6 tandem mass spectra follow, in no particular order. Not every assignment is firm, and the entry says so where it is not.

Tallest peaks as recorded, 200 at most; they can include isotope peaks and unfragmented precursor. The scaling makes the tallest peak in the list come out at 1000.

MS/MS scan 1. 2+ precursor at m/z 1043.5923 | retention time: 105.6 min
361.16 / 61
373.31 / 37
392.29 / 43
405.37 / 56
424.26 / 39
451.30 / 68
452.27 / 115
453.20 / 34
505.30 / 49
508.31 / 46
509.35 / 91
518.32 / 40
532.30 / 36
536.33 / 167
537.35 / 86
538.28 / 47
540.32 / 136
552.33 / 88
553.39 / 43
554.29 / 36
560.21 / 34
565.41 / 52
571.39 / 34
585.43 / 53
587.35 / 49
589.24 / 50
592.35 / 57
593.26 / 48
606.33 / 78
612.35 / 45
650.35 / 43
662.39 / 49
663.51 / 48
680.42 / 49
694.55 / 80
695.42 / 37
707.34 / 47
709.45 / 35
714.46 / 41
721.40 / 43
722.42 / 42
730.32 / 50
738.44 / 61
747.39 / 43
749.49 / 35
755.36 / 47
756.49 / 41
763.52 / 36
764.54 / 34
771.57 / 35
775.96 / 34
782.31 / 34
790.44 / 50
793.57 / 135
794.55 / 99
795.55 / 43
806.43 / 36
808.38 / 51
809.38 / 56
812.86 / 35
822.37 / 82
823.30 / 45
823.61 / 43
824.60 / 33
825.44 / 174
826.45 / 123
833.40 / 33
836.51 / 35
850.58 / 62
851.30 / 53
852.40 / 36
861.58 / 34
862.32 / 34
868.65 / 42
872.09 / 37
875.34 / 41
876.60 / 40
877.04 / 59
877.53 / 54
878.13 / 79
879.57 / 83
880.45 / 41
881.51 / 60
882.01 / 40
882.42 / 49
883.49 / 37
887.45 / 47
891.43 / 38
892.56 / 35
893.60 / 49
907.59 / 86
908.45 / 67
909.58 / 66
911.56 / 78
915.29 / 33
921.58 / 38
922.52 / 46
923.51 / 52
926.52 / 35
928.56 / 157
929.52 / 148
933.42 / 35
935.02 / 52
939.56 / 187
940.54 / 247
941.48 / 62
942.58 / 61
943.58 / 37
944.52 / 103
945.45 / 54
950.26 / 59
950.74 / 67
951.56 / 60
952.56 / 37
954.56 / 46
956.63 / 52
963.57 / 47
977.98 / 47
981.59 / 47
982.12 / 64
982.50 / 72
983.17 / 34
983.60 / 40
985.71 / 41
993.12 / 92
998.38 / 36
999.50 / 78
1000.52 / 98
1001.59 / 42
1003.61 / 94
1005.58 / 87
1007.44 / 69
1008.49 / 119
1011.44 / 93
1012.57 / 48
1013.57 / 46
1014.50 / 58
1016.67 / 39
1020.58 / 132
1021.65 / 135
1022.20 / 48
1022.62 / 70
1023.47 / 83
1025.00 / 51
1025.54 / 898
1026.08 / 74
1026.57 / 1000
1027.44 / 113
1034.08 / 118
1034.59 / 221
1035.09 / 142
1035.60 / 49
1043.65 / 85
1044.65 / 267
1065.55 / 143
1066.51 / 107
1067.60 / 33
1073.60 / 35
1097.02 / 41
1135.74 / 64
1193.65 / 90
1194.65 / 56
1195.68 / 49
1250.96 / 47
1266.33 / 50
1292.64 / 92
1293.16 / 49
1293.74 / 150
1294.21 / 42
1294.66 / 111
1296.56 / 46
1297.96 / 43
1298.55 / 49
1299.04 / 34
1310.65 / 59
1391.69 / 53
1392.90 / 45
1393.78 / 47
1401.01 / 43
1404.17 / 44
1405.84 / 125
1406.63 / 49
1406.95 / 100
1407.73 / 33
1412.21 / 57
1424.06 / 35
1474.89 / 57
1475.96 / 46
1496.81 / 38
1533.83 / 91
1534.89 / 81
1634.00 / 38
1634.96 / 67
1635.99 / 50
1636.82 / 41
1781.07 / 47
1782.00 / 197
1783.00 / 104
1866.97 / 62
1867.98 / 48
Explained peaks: 451.30 -> y1, 552.33 -> y2, 680.42 -> y3, 793.57 -> y4, 1020.58 -> y6, 1391.69 -> y9, 1634.00 -> y11, 452.27 -> b1, 565.41 -> b2, 694.55 -> b3, 822.37 -> b4, 1065.55 -> b6, 1193.65 -> b7, 1292.64 -> b8, 1405.84 -> b9, 1533.83 -> b10, 1634.96 -> b11, 1003.61 -> y6-NH3, 933.42 -> b5-H2O, 424.26 -> a1, 923.51 -> a5, 1034.08 -> precursor-H2O(2+), 453.20 -> b1 M+1, 553.39 -> y2 M+1, 695.42 -> b3 M+1, 823.30 -> b4 M+1, 1066.51 -> b6 M+1, 1194.65 -> b7 M+1, 1534.89 -> b10 M+1, 1635.99 -> b11 M+1
First choice: (+304.21)-FLEQQ(+0.98)NQVLQTK(+304.21) with an M+1 precursor [leaning]; else (+304.21)-FLEQQNQ(+0.98)VLQTK(+304.21) with an M+1 precursor [doubtful]

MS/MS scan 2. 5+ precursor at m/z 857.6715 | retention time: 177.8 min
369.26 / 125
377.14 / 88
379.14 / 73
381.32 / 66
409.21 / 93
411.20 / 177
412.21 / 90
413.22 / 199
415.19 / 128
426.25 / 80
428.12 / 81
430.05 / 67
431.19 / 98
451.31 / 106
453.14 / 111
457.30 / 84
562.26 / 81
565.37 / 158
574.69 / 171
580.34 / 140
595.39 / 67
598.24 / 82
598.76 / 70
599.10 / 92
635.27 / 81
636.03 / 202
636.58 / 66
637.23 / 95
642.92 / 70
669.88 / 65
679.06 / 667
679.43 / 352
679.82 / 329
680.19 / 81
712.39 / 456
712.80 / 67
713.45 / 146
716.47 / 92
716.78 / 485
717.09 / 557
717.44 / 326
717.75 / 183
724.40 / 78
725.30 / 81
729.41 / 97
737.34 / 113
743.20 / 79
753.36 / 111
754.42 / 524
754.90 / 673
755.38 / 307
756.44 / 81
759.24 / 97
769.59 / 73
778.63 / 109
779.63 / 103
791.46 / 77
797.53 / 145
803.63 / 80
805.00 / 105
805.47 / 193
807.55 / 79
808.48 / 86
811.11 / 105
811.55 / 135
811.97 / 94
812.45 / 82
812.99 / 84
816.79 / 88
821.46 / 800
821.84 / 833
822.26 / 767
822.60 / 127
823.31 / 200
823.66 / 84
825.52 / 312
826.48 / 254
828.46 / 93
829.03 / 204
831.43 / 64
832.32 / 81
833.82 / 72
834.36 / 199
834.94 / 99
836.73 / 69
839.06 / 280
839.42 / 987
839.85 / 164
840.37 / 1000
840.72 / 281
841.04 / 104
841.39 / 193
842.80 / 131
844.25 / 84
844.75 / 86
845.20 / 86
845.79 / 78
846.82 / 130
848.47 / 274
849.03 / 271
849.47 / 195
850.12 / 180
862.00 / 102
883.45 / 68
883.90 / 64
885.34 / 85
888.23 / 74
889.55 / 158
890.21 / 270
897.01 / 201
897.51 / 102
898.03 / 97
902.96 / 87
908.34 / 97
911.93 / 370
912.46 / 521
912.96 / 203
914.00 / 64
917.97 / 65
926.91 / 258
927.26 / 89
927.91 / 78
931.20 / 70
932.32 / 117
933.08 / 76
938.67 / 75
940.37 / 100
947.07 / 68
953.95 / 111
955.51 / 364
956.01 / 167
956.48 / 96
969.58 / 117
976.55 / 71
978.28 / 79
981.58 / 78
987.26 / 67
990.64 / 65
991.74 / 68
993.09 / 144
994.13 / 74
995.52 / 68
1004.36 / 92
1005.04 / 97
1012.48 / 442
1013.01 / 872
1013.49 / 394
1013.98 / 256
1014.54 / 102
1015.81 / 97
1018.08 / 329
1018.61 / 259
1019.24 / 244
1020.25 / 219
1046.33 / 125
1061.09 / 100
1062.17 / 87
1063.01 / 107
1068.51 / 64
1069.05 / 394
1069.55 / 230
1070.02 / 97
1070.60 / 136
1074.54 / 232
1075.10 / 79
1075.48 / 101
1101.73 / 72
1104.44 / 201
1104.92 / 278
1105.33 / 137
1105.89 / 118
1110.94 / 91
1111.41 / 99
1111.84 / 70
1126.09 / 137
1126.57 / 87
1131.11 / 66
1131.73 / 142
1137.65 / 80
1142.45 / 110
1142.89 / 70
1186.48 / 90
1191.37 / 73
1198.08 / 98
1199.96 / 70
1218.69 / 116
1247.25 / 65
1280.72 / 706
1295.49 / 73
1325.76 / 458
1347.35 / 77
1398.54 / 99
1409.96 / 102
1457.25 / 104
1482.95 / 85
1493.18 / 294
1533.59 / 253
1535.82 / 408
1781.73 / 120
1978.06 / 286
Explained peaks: 451.31 -> y1, 565.37 -> y2, 712.39 -> y3, 825.52 -> y4, 938.67 -> y5, 883.45 -> y12(2+), 911.93 -> y13(2+), 955.51 -> y14(2+), 1012.48 -> y15(2+), 1069.05 -> y16(2+), 369.26 -> b1(2+), 805.00 -> b10(2+), 897.01 -> b12(2+), 1018.08 -> b14(2+), 1074.54 -> b15(2+), 1131.11 -> b16(2+), 807.55 -> y4-H2O
First choice: (+304.21)-K(+304.21)PPTFGDASVIALELLNSGYEFDEGSIIFNK(+304.21) [fairly confident]
Modified residues: an iTRAQ 8-plex tag on the N-terminus, an iTRAQ 8-plex tag on K1 and an iTRAQ 8-plex tag on K31
Theoretical neutral mass: 4283.3134 Da
Mass error: +1.8 ppm
Order not fixed by the main ion series: P2-V10, I11-A12, L13-E14, Y20-S26

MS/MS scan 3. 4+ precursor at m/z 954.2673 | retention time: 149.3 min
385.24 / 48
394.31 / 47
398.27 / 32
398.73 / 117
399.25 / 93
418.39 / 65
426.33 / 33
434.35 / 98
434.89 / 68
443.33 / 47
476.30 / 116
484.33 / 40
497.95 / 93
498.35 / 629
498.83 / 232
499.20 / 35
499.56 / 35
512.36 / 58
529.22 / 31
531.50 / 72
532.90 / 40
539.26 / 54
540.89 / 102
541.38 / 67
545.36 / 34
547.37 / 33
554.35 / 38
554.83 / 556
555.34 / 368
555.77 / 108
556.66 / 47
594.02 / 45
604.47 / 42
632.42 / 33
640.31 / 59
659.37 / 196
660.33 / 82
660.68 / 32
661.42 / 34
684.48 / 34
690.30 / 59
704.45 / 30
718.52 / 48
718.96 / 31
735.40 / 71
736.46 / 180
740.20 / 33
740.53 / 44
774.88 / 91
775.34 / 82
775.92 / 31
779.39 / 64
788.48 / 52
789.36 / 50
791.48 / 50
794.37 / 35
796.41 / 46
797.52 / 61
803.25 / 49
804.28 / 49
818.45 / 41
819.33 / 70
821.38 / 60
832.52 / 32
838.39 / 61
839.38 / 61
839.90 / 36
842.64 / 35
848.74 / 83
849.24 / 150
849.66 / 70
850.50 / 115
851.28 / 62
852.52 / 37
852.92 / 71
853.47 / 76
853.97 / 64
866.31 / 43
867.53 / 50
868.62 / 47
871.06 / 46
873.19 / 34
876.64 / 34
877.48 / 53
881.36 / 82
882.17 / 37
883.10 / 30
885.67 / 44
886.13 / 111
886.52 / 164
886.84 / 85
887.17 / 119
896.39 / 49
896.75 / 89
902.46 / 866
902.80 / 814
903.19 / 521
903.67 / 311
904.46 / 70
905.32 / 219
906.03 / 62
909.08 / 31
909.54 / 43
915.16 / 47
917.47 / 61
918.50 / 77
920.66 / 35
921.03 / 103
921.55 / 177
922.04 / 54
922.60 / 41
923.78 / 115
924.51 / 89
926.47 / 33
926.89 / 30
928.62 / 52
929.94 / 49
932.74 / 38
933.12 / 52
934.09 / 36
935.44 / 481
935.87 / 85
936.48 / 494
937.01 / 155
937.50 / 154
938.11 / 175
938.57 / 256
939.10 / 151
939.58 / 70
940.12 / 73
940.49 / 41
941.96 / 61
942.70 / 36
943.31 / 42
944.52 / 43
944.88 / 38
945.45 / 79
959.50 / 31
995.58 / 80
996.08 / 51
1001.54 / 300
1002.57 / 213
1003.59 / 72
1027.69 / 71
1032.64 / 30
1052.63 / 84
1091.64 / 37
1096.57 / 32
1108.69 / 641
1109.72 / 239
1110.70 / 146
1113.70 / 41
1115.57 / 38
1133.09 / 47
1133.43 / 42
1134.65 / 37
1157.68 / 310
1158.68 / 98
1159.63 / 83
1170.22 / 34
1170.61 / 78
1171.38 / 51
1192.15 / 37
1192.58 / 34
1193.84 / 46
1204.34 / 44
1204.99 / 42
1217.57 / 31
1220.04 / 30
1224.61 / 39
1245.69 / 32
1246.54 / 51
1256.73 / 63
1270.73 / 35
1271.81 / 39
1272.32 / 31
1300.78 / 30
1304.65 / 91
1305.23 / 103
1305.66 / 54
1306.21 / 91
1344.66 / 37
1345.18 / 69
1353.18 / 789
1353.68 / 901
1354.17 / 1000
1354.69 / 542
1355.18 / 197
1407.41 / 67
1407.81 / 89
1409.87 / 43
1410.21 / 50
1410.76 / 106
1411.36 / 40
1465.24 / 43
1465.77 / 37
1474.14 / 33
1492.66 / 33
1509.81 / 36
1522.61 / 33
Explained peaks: 476.30 -> y4, 791.48 -> y7, 1001.54 -> y9, 1157.68 -> y11, 1270.73 -> y12, 1407.81 -> y13, 1304.65 -> y24(2+), 1353.68 -> y25(2+), 902.46 -> y25(3+), 418.39 -> b1, 659.37 -> b3, 398.73 -> b4(2+), 867.53 -> b5, 434.35 -> b5(2+), 995.58 -> b6, 498.35 -> b6(2+), 1108.69 -> b7, 554.83 -> b7(2+), 848.74 -> b20(3+), 905.32 -> b22(3+), 850.50 -> b5-NH3, 886.52 -> y8-H2O or b21(3+), 938.57 -> b14(2+) or b23(3+), 660.33 -> b3 M+1, 1002.57 -> y9 M+1, 1109.72 -> b7 M+1, 1158.68 -> y11 M+1
First choice: (+304.21)-LIQHAQIPPEDSEIITNMAHLGVPIVTDSTLR with an M+1 precursor [leaning]; else (+304.21)-LIQHAQIPPEDSEIITN(+0.98)MAHLGVPIVTDSTLR [doubtful]

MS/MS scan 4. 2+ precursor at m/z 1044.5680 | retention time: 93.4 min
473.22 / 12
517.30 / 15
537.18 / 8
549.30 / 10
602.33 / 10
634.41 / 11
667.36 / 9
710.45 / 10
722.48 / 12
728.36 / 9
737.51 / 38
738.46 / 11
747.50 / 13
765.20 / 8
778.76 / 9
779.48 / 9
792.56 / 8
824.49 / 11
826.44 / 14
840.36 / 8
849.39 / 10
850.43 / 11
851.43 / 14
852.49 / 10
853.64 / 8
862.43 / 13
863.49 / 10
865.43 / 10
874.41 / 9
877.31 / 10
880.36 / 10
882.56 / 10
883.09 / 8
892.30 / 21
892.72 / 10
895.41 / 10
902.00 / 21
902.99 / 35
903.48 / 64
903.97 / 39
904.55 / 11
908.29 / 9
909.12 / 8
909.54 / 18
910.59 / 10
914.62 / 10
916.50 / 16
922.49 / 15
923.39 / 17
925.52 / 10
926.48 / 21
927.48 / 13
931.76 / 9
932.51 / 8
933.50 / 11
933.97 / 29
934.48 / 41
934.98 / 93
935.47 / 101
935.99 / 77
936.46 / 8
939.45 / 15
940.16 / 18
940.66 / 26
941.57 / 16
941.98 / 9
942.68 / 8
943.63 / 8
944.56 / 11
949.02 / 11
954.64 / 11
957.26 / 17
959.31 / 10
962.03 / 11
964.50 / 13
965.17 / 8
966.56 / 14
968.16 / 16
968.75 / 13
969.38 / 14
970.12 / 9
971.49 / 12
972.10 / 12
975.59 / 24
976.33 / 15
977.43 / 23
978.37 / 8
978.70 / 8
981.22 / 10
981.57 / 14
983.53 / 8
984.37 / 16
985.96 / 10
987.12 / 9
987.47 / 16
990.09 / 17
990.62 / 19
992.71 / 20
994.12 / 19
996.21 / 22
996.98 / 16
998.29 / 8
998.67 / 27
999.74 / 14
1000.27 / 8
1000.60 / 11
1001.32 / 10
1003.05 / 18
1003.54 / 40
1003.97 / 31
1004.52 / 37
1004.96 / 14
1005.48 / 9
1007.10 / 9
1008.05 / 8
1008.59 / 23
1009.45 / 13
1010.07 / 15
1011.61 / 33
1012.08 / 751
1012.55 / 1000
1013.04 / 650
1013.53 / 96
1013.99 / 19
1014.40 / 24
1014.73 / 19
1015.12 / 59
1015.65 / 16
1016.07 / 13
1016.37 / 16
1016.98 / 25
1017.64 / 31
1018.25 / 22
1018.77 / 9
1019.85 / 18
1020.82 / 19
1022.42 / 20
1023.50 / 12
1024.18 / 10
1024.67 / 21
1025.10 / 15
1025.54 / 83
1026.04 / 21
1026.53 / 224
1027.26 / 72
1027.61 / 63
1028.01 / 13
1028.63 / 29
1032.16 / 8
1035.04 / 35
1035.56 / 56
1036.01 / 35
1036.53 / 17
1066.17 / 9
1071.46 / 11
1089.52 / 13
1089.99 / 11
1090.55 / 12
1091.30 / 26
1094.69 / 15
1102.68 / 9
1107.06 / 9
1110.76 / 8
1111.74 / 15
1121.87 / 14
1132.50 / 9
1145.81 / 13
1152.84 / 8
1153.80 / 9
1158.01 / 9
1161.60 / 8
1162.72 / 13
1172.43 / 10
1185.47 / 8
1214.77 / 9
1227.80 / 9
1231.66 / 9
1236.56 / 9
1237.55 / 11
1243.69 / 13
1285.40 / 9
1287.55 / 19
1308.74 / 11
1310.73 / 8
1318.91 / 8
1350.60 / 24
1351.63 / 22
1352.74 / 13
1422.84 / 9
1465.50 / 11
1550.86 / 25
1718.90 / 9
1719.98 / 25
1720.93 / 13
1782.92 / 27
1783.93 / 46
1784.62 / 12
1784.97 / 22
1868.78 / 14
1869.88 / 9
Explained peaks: 926.48 -> y7, 1350.60 -> y10, 737.51 -> b1, 998.67 -> b3, 1550.86 -> b7, 1783.93 -> a9, 1035.04 -> precursor-H2O(2+), 738.46 -> b1 M+1, 927.48 -> y7 M+1, 999.74 -> b3 M+1, 1351.63 -> y10 M+1
First choice: (+304.21)-K(+304.21)NFYFLEM(+15.99)NTR with an M+1 precursor [doubtful]

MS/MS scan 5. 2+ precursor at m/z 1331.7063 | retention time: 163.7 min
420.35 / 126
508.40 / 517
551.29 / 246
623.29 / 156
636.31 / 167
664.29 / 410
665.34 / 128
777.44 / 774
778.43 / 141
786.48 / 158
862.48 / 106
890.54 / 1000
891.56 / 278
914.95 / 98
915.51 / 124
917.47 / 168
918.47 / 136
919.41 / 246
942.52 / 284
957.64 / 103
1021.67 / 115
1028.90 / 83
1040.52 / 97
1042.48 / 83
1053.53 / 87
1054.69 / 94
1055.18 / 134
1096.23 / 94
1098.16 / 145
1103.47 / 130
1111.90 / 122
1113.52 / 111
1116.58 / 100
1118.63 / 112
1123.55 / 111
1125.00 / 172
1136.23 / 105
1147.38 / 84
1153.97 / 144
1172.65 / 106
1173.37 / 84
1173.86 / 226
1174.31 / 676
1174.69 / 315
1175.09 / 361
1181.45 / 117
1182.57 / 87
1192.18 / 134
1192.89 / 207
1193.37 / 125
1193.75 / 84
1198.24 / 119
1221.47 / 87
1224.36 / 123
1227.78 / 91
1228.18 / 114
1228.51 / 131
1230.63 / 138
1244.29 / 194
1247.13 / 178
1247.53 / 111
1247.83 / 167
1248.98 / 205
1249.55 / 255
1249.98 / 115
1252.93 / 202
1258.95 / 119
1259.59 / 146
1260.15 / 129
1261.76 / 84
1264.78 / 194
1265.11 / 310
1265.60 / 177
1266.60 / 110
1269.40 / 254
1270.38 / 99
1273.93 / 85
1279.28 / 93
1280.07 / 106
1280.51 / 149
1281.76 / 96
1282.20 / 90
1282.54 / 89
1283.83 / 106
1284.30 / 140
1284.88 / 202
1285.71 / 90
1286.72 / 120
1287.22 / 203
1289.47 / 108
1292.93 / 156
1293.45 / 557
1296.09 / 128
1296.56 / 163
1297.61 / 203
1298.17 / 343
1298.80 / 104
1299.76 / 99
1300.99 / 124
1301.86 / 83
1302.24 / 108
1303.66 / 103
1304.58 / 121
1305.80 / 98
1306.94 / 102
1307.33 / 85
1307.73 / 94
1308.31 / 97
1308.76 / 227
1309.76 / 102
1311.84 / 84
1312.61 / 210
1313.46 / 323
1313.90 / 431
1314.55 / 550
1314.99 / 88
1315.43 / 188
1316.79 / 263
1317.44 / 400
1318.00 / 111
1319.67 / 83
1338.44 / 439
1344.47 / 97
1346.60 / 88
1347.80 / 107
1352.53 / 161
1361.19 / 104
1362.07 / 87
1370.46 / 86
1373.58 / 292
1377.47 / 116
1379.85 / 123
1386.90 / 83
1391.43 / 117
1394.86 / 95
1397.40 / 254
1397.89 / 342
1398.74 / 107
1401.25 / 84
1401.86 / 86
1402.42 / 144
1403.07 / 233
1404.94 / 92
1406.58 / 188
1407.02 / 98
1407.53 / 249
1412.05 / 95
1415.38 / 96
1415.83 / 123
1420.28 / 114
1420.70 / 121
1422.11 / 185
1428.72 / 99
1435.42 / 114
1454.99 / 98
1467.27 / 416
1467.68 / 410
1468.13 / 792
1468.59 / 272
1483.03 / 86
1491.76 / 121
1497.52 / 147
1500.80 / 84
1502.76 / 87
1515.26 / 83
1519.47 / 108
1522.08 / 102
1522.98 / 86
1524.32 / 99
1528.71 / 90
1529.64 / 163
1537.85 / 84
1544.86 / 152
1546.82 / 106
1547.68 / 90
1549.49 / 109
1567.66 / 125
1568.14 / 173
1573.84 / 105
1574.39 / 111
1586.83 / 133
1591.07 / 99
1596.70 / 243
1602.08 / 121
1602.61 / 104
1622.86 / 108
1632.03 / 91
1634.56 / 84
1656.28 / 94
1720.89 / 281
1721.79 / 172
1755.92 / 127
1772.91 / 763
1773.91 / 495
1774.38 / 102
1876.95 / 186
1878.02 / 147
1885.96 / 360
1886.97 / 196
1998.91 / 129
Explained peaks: 508.40 -> y2, 623.29 -> y3, 786.48 -> y4, 942.52 -> y6, 1172.65 -> y8, 1259.59 -> y9, 1415.83 -> y11, 1546.82 -> y12, 1772.91 -> y14, 1885.96 -> y15, 551.29 -> b2, 664.29 -> b3, 777.44 -> b4, 890.54 -> b5, 1116.58 -> b7, 1720.89 -> b13, 1876.95 -> b15, 636.31 -> a3, 665.34 -> b3 M+1, 778.43 -> b4 M+1, 891.56 -> b5 M+1, 1547.68 -> y12 M+1, 1721.79 -> b13 M+1, 1773.91 -> y14 M+1, 1878.02 -> b15 M+1, 1886.97 -> y15 M+1
First choice: (+304.21)-DMIILPEMVGSMVGVYN(+0.98)GK(+304.21) [confident]
Modified residues: an iTRAQ 8-plex tag on the N-terminus, deamidation on N17 and an iTRAQ 8-plex tag on K19
Theoretical neutral mass: 2661.4041 Da
Mass error: -2.3 ppm
Order not fixed by the main ion series: D1-M2, P6-E7, V9-G10, M12-V13, G14-V15, G18-K19

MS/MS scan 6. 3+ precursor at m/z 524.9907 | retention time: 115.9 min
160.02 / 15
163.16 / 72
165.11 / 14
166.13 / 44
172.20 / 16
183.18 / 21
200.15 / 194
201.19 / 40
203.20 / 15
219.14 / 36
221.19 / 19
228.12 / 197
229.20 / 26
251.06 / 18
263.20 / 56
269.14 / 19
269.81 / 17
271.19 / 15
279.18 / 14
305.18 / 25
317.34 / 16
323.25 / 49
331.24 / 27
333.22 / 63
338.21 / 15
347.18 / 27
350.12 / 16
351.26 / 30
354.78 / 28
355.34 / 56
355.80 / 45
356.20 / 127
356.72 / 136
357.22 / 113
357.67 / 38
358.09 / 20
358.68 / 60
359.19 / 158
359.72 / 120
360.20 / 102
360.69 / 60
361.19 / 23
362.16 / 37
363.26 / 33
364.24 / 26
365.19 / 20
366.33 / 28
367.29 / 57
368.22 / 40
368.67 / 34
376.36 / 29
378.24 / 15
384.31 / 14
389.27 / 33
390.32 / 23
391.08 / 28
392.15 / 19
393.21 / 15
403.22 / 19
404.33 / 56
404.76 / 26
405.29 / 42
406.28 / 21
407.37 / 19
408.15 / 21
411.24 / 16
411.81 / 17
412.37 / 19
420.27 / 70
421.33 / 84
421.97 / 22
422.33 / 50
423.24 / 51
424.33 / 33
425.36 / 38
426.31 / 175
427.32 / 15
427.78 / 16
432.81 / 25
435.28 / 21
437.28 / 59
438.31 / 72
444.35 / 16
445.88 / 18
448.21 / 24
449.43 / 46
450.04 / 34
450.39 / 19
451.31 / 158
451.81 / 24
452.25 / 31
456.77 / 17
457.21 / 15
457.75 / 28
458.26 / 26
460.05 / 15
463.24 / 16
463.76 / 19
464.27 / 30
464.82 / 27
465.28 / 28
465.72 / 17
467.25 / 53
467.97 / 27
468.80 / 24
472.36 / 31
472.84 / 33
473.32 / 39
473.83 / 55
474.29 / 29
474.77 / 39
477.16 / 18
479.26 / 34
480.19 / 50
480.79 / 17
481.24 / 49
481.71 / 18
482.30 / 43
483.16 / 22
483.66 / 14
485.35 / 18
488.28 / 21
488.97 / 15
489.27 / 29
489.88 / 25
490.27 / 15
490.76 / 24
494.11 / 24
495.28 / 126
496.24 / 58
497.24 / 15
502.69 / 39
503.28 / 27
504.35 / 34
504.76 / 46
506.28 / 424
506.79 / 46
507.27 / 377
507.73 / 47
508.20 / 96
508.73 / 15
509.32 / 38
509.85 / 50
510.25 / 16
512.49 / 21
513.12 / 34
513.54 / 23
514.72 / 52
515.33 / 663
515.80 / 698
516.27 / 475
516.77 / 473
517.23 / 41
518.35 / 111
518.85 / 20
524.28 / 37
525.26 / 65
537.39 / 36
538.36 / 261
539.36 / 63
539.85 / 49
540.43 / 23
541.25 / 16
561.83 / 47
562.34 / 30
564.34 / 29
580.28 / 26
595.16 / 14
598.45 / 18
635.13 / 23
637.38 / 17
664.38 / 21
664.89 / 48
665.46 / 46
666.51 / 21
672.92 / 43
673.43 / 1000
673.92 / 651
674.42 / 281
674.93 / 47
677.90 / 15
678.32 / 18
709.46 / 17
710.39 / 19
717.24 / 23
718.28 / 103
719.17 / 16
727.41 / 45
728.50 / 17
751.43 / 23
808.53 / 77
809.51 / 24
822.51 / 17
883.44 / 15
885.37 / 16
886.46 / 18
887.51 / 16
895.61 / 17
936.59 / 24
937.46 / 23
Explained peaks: 451.31 -> y1, 538.36 -> y2, 751.43 -> y4, 673.43 -> y10(2+), 228.12 -> b2, 495.28 -> b5, 936.59 -> b9, 518.35 -> b10(2+), 200.15 -> a2, 539.36 -> y2 M+1
First choice: NIPGITLLNVSK(+304.21) [fairly confident]
Modified residues: an iTRAQ 8-plex tag on K12
Theoretical neutral mass: 1571.9553 Da
Mass error: -3.2 ppm
Order not fixed by the main ion series: N1-I2, P3-I5, T6-L8

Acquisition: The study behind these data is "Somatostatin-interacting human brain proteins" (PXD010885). The material is from Homo sapiens. The sample: material: brain frontal lobe extract; clinical group: non-dementia postmortem; extract: streptavidin affinity capture eluate with biotinylated somatostatin peptide baits; mixed baits: SST28, SST14, SST14Δ7–10 control. Proteins were digested with trypsin. Instrument = Orbitrap Fusion ETD; fragmentation = CID. Low-resolution MS/MS; allow 0.5 m/z on fragment masses.